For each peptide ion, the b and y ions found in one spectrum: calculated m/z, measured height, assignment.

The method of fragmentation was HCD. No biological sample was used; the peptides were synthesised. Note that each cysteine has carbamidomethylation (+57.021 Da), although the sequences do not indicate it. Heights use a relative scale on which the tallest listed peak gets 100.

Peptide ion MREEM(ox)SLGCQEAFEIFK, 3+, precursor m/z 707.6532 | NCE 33
147.11 98 y1
294.18 85 y2
390.65 16 b6 2+
407.27 18 y3
546.23 33 b4
683.38 67 y5
693.27 35 b5
754.41 79 y6
780.30 100 b6
883.46 66 y7
893.39 68 b7
950.41 70 b8
1011.51 36 y8
1110.44 21 b9
1228.57 44 y10

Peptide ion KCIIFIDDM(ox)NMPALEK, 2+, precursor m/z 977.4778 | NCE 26
276.16 21 y2
289.13 28 b2
402.22 74 b3
515.30 94 b4
557.33 100 y5
662.37 82 b5
775.45 71 b6
890.48 46 b7
949.45 96 y8
1064.48 22 y9
1179.50 90 y10
1292.59 65 y11
1439.65 65 y12

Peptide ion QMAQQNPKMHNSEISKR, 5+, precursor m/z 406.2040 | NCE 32
175.12 62 y1
195.63 9 y3 2+
252.17 13 y4 2+
260.11 5 b2
303.21 20 y2
316.69 3 y5 2+
324.17 5 y8 3+
331.14 8 b3
360.21 11 y6 2+
367.85 3 y9 3+
390.25 100 y3
410.55 3 y10 3+
417.23 13 y7 2+
442.90 45 y11 3+
480.92 6 y12 3+
485.76 36 y8 2+
503.33 64 y4
523.60 2 y13 3+
529.25 1 b9 2+
551.28 30 y9 2+
587.26 1 b5
589.97 1 y15 3+
615.32 25 y10 2+
632.37 28 y5
663.85 49 y11 2+
719.40 36 y6
720.87 5 y12 2+
784.90 1 y13 2+
833.45 30 y7
970.51 12 y8
1101.55 8 y9